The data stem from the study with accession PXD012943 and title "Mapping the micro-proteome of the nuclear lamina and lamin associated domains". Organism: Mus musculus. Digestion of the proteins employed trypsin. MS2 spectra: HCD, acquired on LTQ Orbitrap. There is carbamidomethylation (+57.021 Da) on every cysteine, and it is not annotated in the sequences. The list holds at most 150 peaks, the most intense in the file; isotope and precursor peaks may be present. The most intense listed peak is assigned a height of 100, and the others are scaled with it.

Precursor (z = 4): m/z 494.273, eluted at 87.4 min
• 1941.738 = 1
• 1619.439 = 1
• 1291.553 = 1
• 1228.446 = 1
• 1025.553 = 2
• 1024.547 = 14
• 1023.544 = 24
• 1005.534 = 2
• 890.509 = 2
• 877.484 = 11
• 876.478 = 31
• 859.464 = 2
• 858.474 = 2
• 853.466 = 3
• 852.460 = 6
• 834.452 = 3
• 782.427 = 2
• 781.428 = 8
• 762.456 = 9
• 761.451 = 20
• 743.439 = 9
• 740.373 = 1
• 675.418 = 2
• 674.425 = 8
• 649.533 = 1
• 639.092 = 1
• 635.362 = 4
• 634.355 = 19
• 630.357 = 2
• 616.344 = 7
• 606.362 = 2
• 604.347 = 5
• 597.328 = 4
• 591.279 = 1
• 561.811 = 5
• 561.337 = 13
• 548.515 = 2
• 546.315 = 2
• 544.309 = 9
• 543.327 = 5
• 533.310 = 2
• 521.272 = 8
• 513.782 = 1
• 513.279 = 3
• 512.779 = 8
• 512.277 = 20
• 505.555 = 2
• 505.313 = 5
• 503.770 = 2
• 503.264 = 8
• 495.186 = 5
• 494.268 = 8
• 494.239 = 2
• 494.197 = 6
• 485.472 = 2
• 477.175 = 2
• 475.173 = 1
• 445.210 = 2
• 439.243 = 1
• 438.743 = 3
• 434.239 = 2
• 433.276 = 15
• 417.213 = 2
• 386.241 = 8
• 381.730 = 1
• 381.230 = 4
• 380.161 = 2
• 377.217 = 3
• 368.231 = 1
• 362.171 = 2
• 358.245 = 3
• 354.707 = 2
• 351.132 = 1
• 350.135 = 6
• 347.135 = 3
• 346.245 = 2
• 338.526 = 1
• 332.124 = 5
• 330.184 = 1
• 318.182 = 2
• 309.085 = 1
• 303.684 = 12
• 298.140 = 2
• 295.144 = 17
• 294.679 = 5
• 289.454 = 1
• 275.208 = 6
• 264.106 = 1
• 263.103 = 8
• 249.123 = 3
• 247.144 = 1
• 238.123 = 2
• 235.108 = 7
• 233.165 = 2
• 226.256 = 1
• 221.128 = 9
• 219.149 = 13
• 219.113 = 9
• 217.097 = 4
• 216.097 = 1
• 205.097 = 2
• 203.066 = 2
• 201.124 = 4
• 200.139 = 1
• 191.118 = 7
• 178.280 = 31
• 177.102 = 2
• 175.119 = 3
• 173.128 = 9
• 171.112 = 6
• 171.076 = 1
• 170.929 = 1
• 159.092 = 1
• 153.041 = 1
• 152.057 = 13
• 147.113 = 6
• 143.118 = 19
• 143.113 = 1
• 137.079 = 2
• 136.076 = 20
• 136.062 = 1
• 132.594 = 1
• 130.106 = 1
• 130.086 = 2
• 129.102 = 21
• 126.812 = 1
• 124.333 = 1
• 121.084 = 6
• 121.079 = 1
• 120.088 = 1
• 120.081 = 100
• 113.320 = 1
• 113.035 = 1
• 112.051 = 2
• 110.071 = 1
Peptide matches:
* TFKGSIFAVFDSIQSAKK [0.99]
Formula: C92H144N22O26
Calculated monoisotopic mass: 1973.0622 Da
Explained intensity: 73%
Cleavages seen: 16 of 17
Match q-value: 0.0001
Protein's organism: Mus musculus
Residues whose order the peaks leave open: T1-F2
Peak identities: y1 = 147.113, y2 = 275.208, y3 = 346.245, y4 = 433.276, y5 = 561.337, y6 = 674.425, y7 = 761.451, y7 2+ = 381.230, y8 = 876.478, y8 2+ = 438.743, y9 = 1023.544, y9 2+ = 512.277, y10 2+ = 561.811, y11 2+ = 597.328, b2 = 249.123, b3 = 377.217, b4 = 434.239, b5 = 521.272, b6 = 634.355, b7 = 781.428, b8 = 852.460, y1-H2O = 129.102, y1-NH3 = 130.086, y5-H2O = 543.327, y5-NH3 = 544.309, y7-H2O = 743.439, y8-H2O = 858.474, y9-H2O = 1005.534, b4-NH3 = 417.213, b5-H2O = 503.264, b6-H2O = 616.344, b8-H2O = 834.452, a2 = 221.128, a6 = 606.362, AV-CO internal = 143.118, AV internal = 171.112, SI-CO internal = 173.128, FA-CO internal = 191.118, AK internal = 200.139, SI internal = 201.124, DS internal = 203.066, QS internal = 216.097, FA internal = 219.113, VF-CO internal = 219.149, FD-CO internal = 235.108, VF internal = 247.144, FD internal = 263.103, FAV internal = 318.182, FDS-H2O internal = 332.124, FDS internal = 350.135, VFD internal = 362.171, KGSI internal = 386.241, imm(F) = 120.081, imm(F) isotope = 121.084, y1-H2O isotope = 130.106, FD internal isotope = 264.106, y7 2+ isotope = 381.730, y8 2+ isotope = 439.243, y9 2+ isotope = 512.779, y9 2+ 2nd isotope = 513.279, y9 2+ 3rd isotope = 513.782, b6 isotope = 635.362, y7 isotope = 762.456, b7 isotope = 782.427, b8 isotope = 853.466, y8 isotope = 877.484, y9 isotope = 1024.547, y9 2nd isotope = 1025.553